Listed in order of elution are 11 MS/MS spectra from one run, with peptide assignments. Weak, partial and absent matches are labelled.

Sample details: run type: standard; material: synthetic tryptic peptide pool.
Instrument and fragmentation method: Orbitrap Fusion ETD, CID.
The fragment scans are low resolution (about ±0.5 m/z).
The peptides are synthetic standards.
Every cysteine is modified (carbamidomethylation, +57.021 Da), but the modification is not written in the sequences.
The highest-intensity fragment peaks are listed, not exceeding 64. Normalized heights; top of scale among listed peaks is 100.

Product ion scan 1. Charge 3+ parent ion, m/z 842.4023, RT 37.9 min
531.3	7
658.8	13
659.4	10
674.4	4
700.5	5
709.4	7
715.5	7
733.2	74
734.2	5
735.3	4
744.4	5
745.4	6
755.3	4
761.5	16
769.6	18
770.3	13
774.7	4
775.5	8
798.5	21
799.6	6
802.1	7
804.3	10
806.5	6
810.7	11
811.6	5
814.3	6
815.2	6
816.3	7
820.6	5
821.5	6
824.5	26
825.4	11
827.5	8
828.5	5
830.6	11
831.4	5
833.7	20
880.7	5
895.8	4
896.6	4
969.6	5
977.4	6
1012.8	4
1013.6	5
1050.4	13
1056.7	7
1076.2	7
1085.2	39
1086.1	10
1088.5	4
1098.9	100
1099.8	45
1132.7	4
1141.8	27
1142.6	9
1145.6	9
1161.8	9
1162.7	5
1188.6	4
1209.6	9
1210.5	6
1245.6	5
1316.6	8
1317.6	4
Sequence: DQLGSSFHSHLPELHMFQTEGK
Estimated probability: 0.99
Chemical formula: C111H165N31O35S
Observed mass: 2524.185 Da
Annotation: 709.4 (y6), 977.4 (y8 +HM), 1316.6 (y11 +PEL), 658.8 (y11^2+), 715.5 (y12^2+ +L), 827.5 (y14^2+ +SH), 969.6 (y16^2+ +FH), 1056.7 (y18^2+ +SS), 1085.2 (y19^2+ +G), 1141.8 (y20^2+ +L), 761.5 (y20^3+), 804.3 (y21^3+ +Q), 1209.6 (b11), 1161.8 (b20^2+), 1210.5 (b11 iso1), 1317.6 (y11 iso1)

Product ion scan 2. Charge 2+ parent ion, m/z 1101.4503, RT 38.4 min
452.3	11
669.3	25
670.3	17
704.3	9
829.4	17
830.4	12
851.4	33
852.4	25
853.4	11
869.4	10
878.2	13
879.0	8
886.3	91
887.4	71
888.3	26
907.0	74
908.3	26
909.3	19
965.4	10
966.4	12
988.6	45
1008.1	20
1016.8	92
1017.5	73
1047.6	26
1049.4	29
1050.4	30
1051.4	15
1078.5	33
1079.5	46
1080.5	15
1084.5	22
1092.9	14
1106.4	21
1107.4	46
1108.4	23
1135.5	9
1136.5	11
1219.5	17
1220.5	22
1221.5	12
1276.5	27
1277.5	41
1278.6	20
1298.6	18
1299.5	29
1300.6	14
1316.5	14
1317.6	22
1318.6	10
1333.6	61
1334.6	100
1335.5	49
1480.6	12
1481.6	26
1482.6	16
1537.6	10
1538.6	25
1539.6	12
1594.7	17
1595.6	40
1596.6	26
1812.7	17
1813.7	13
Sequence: GLGYGCGGFGGLGYGCGCGGYR
Estimated probability: 0.99
Chemical formula: C93H132N28O29S3
Observed mass: 2200.886 Da
Annotation: 452.3 (y4), 669.3 (y6 +GC), 829.4 (y7 +C), 886.3 (y8 +G), 1049.4 (y9 +Y), 1106.4 (y10 +G), 1219.5 (y11 +L), 1276.5 (y12 +G), 1333.6 (y13 +G), 1480.6 (y14 +F), 1537.6 (y15 +G), 1594.7 (y16 +G), 1016.8 (y20^2+), 869.4 (b9), 1316.5 (b14), 704.3 (b8-18), 851.4 (b9-18), 908.3 (b10-18), 965.4 (b11-18), 1078.5 (b12-18), 1135.5 (b13-18), 1298.6 (b14-18), 909.3 (b10-18 iso1)

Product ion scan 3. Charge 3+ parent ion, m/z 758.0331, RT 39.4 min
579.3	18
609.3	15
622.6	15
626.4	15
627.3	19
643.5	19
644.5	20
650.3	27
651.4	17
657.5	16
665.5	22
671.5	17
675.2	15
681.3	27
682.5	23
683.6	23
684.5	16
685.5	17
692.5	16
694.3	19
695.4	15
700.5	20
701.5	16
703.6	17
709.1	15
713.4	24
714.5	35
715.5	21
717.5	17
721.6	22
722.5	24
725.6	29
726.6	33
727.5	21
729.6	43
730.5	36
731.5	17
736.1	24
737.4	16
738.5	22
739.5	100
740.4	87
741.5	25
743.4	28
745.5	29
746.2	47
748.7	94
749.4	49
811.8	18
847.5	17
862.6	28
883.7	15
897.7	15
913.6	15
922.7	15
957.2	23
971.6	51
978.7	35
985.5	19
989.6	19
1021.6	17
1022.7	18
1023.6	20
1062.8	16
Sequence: SYYSHLSGGLGCGLAVAVTM[Oxidation]GR
Estimated probability: 0.60
Observed mass: 2271.077 Da
Annotation: 579.3 (y5), 650.3 (y6 +A), 726.6 (b14^2+), 847.5 (b17^2+ +AVA)

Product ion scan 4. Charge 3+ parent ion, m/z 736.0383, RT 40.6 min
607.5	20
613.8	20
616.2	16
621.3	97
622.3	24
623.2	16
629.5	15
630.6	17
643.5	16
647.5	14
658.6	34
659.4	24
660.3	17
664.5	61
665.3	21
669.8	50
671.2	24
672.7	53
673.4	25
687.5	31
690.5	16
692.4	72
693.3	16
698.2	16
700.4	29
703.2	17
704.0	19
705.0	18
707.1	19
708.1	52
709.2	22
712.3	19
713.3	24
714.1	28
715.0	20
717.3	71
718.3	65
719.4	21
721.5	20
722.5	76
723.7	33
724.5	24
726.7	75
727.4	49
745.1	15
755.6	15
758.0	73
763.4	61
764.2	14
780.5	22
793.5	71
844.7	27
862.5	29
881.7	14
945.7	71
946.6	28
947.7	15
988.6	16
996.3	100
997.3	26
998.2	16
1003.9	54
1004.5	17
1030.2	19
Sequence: DVTLCHQLTYIVAAPM[Oxidation]TTR
Estimated probability: 0.90
Chemical formula: C95H156N26O30S2
Observed mass: 2205.093 Da
Annotation: 621.3 (y5), 692.4 (y6 +A), 763.4 (y7 +A), 862.5 (y8 +V), 722.5 (b12^2+), 758.0 (b13^2+ +A), 793.5 (b14^2+ +A), 622.3 (y5 iso1), 693.3 (y6 iso1), 764.2 (y7 iso1)

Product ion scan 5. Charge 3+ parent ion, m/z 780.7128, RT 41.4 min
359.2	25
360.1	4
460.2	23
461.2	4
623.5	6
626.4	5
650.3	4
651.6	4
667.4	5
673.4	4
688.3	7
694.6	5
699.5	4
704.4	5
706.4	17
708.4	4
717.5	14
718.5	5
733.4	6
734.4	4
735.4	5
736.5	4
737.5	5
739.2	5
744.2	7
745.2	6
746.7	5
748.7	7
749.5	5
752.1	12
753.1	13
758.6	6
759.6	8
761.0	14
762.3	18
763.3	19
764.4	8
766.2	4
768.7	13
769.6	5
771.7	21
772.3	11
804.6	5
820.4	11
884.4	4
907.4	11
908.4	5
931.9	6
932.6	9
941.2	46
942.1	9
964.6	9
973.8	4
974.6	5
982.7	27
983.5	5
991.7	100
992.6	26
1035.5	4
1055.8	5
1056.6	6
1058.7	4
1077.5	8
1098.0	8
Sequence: SSHPTYTALFSAGLSSCITPDK
Estimated probability: 0.90
Chemical formula: C102H158N26O35S
Observed mass: 2339.117 Da
Annotation: 359.2 (y3 +PDK), 460.2 (y4 +T), 733.4 (y6 +CI), 820.4 (y7 +S), 907.4 (y8 +S), 1077.5 (y10 +GL), 717.5 (b14^2+), 761.0 (b15^2+ +S), 884.4 (b17^2+ +SC), 941.2 (b18^2+ +I), 991.7 (b19^2+ +T), 982.7 (b19-18^2+), 752.1 (b15-18^2+ or y21^3+), 360.1 (y3 iso1), 461.2 (y4 iso1), 908.4 (y8 iso1)

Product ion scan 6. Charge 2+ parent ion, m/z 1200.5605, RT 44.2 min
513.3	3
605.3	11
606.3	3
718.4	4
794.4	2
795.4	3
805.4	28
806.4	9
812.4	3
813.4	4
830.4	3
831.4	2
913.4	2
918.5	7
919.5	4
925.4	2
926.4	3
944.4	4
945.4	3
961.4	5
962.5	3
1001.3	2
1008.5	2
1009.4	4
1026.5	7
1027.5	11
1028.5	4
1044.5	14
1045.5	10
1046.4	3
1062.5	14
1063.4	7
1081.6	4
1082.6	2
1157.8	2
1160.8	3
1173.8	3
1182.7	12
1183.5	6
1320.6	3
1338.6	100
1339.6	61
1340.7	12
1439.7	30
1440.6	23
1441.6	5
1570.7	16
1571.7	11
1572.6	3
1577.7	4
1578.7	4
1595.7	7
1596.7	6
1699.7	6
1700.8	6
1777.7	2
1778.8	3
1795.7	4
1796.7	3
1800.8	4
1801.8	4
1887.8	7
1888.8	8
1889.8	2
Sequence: VDNALSTEMTPCYISLSEDVR
Estimated probability: 0.99
Chemical formula: C100H162N26O38S2
Observed mass: 2399.106 Da
Annotation: 605.3 (y5), 718.4 (y6 +L), 805.4 (y7 +S), 918.5 (y8 +I), 1081.6 (y9 +Y), 1338.6 (y11 +PC), 1439.7 (y12 +T), 1570.7 (y13 +M), 1699.7 (y14 +E), 1800.8 (y15 +T), 1887.8 (y16 +S), 513.3 (b5), 830.4 (b8 +STE), 961.4 (b9 +M), 1062.5 (b10 +T), 1595.7 (b14), 1795.7 (b16 +SL), 1320.6 (y11-18), 1027.5 (y18-18^2+), 812.4 (b8-18), 813.4 (b8-17), 944.4 (b9-17), 1044.5 (b10-18), 1577.7 (b14-18), 1578.7 (b14-17), 1777.7 (b16-18), 1778.8 (b16-17), 606.3 (y5 iso1), 806.4 (y7 iso1), 919.5 (y8 iso1), 945.4 (b9-17 iso1), 962.5 (b9 iso1), 1082.6 (y9 iso1), 1339.6 (y11 iso1), 1440.6 (y12 iso1), 1571.7 (y13 iso1), 1596.7 (b14 iso1), 1700.8 (y14 iso1), 1796.7 (b16 iso1), 1801.8 (y15 iso1), 1888.8 (y16 iso1)

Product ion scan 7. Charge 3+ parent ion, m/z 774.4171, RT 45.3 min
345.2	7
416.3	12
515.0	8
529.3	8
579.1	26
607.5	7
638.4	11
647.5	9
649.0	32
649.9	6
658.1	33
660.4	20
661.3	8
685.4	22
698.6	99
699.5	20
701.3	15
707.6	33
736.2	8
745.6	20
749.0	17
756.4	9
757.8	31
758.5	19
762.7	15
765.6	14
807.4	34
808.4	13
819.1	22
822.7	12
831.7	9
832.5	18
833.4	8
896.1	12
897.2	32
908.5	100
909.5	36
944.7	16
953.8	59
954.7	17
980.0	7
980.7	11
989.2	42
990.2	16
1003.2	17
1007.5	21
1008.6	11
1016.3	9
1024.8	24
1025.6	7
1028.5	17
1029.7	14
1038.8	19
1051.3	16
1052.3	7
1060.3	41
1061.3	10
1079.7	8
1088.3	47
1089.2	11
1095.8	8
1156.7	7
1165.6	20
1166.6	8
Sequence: MAAAALRFPVQGTVTFEDVAVK
Estimated probability: 0.99
Chemical formula: C105H169N27O30S
Observed mass: 2320.229 Da
Annotation: 416.3 (y4), 660.4 (y6 +ED), 807.4 (y7 +F), 908.5 (y8 +T), 1007.5 (y9 +V), 1165.6 (y11 +GT), 647.5 (y12^2+ +Q), 745.6 (y14^2+ +PV), 819.1 (y15^2+ +F), 897.2 (y16^2+ +R), 989.2 (y18^2+ +AL), 1024.8 (y19^2+ +A), 1060.3 (y20^2+ +A), 1095.8 (y21^2+ +A), 345.2 (b4), 529.3 (b6 +AL), 685.4 (b7 +R), 832.5 (b8 +F), 1028.5 (b10 +PV), 515.0 (b10^2+), 1156.7 (b11 +Q), 579.1 (b11^2+), 607.5 (b12^2+ +G), 658.1 (b13^2+ +T), 707.6 (b14^2+ +V), 757.8 (b15^2+ +T), 831.7 (b16^2+ +F), 896.1 (b17^2+ +E), 1003.2 (b19^2+ +DV), 1038.8 (b20^2+ +A), 1088.3 (b21^2+ +V), 980.0 (y18-18^2+), 649.0 (b13-18^2+), 698.6 (b14-18^2+), 749.0 (b15-18^2+), 944.7 (b18-18^2+ or y17-18^2+), 953.8 (y17^2+ or b18^2+), 661.3 (y6 iso1), 808.4 (y7 iso1), 833.4 (b8 iso1), 909.5 (y8 iso1), 1008.6 (y9 iso1), 1029.7 (b10 iso1), 1166.6 (y11 iso1)

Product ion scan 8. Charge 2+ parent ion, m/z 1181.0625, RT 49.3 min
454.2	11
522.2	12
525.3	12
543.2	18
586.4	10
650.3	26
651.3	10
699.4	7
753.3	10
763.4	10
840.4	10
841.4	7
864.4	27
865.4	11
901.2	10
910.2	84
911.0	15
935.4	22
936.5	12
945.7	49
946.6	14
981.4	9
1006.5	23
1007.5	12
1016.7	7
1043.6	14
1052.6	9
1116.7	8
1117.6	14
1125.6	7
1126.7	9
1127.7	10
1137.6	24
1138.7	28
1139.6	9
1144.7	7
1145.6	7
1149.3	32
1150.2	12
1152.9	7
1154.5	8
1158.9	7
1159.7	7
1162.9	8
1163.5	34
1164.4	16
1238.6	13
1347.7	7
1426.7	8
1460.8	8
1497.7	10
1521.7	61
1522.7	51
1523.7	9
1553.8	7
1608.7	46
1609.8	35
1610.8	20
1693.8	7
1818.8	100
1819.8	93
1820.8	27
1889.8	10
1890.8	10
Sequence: EEAAAAPISPWTMAATIQAM[Oxidation]ER
Estimated probability: 0.99
Chemical formula: C101H161N27O34S2
Observed mass: 2360.110 Da
Annotation: 522.2 (y4), 650.3 (y5 +Q), 763.4 (y6 +I), 864.4 (y7 +T), 935.4 (y8 +A), 1006.5 (y9 +A), 1137.6 (y10 +M), 1238.6 (y11 +T), 1521.7 (y13 +PW), 1608.7 (y14 +S), 1818.8 (y16 +PI), 910.2 (y16^2+), 1889.8 (y17 +A), 945.7 (y17^2+), 981.4 (y18^2+ +A), 1016.7 (y19^2+ +A), 1116.7 (y21^2+ +EA), 543.2 (b6), 753.3 (b8 +PI), 840.4 (b9 +S), 1426.7 (b14), 1497.7 (b15 +A), 454.2 (b5-18), 525.3 (b6-18), 1693.8 (b17-18), 651.3 (y5 iso1), 865.4 (y7 iso1), 936.5 (y8 iso1), 1007.5 (y9 iso1), 1522.7 (y13 iso1), 1609.8 (y14 iso1), 1819.8 (y16 iso1), 1890.8 (y17 iso1)

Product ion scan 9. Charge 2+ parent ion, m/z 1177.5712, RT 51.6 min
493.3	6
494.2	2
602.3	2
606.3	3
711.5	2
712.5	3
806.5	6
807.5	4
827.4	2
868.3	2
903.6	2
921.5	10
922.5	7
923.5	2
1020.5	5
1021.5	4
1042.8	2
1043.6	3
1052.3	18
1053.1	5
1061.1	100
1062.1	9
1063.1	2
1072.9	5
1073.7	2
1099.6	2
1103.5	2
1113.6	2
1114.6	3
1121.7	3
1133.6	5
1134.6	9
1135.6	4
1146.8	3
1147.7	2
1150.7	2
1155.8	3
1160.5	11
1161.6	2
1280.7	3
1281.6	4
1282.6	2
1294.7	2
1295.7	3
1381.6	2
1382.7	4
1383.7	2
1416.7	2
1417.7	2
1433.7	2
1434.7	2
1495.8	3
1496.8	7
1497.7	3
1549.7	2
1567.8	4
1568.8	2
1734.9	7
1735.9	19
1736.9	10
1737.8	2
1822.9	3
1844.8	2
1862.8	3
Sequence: SFPNSSPAANTFLVDSLISACR
Estimated probability: 0.90
Chemical formula: C102H160N28O34S
Observed mass: 2353.128 Da
Annotation: 493.3 (y4), 606.3 (y5 +I), 806.5 (y7 +SL), 921.5 (y8 +D), 1020.5 (y9 +V), 1133.6 (y10 +L), 1280.7 (y11 +F), 1381.6 (y12 +T), 1495.8 (y13 +N), 1734.9 (y16 +PAA), 1433.7 (b14), 1549.7 (y14-17), 602.3 (b6-18), 1416.7 (b14-17), 1844.8 (b18-17), 494.2 (y4 iso1), 922.5 (y8 iso1)

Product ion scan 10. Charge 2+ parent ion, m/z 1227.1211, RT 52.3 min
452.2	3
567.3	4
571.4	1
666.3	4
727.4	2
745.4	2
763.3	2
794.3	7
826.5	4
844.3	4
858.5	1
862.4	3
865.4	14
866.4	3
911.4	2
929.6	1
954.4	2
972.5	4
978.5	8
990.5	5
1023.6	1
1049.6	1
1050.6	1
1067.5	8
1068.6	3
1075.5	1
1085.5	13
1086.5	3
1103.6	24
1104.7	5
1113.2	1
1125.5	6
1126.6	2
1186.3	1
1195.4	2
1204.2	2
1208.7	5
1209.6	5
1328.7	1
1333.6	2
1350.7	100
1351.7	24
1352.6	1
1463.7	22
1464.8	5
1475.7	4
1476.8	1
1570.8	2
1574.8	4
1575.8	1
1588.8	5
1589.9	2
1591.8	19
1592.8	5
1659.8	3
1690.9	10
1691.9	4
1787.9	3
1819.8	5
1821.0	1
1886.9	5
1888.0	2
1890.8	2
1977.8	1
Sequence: SSSLTSAEVQLPQFLAQVDNYR
Estimated probability: 0.99
Chemical formula: C107H169N29O37
Observed mass: 2452.228 Da
Annotation: 452.2 (y3 +NYR), 567.3 (y4 +D), 666.3 (y5 +V), 794.3 (y6 +Q), 865.4 (y7 +A), 978.5 (y8 +L), 1125.5 (y9 +F), 1350.7 (y11 +PQ), 1463.7 (y12 +L), 1591.8 (y13 +Q), 1690.9 (y14 +V), 1819.8 (y15 +E), 1890.8 (y16 +A), 763.3 (b8), 862.4 (b9 +V), 990.5 (b10 +Q), 1103.6 (b11 +L), 1328.7 (b13 +PQ), 1475.7 (b14 +F), 1588.8 (b15 +L), 1659.8 (b16 +A), 1787.9 (b17 +Q), 1886.9 (b18 +V), 1333.6 (y11-17), 1574.8 (y13-17), 745.4 (b8-18), 844.3 (b9-18), 972.5 (b10-18), 1085.5 (b11-18), 1570.8 (b15-18), 866.4 (y7 iso1), 1104.7 (b11 iso1), 1126.6 (y9 iso1), 1351.7 (y11 iso1), 1464.8 (y12 iso1), 1476.8 (b14 iso1), 1575.8 (y13-17 iso1), 1589.9 (b15 iso1), 1592.8 (y13 iso1), 1691.9 (y14 iso1), 1821.0 (y15 iso1), 1888.0 (b18 iso1)

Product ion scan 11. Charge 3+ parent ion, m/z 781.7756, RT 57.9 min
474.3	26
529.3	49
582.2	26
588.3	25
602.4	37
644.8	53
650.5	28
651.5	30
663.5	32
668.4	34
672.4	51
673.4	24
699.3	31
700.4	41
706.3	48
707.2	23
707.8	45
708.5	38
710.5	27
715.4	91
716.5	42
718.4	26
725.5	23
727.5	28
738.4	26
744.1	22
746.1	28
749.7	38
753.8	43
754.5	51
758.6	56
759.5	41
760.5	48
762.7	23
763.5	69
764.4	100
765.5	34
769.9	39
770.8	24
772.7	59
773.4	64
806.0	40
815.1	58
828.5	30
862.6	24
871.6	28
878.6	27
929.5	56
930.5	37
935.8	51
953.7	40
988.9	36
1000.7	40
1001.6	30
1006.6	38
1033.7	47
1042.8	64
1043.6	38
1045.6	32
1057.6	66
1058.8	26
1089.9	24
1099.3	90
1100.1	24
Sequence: GM[Oxidation]TLLHLAAAQGYATLIQTLIK
Estimated probability: 0.99
Chemical formula: C106H179N27O30S
Observed mass: 2342.305 Da
Annotation: 474.3 (y4), 602.4 (y5 +Q), 715.4 (y6 +I), 828.5 (y7 +L), 929.5 (y8 +T), 1000.7 (y9 +A), 710.5 (y13^2+), 746.1 (y14^2+ +A), 672.4 (b13^2+), 707.8 (b14^2+ +A), 758.6 (b15^2+ +T), 815.1 (b16^2+ +L), 871.6 (b17^2+ +I), 935.8 (b18^2+ +Q), 1042.8 (b20^2+ +TL), 1099.3 (b21^2+ +I), 862.6 (b17-18^2+), 716.5 (y6 iso1), 930.5 (y8 iso1), 1001.6 (y9 iso1)